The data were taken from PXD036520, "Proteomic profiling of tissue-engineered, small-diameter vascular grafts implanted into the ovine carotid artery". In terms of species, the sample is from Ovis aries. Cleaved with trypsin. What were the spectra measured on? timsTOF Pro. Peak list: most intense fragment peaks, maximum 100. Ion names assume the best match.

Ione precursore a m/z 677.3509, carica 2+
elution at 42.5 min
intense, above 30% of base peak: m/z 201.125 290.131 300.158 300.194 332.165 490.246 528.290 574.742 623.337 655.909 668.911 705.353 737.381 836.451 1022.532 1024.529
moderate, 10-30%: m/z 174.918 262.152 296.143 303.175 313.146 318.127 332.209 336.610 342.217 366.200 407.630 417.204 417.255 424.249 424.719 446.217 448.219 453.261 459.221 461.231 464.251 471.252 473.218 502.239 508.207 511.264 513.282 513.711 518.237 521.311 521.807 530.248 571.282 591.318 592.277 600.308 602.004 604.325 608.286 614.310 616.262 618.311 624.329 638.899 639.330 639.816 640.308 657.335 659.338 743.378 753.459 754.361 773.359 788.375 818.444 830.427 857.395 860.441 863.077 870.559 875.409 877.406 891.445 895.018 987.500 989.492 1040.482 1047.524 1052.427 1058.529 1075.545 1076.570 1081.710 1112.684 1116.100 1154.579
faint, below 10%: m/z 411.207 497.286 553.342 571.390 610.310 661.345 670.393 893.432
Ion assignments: 201.125 b2, 332.165 b3, 366.200 y3, 459.221 int. NKES, 471.252 int. VNKE, 490.246 a4, 518.237 b4, 528.290 int. WVNK, 623.337 y5, 737.381 y6, 818.444 y7-H2O, 836.451 y7, 1022.532 y8, 1047.524 a9, 1075.545 b9
Suggested sequence: SLMWVNKESFL
Conf.: confident, 99%
PTMs: none; Formula: C63H96N14O17S; Calculated monoisotopic mass: 1352.6799 Da; Precursor error: +5.5 ppm; Explained intensity: 28%; Measured neutral mass: 1352.687 Da; Order taken from the database: S1-L2, K7-E8, F10-L11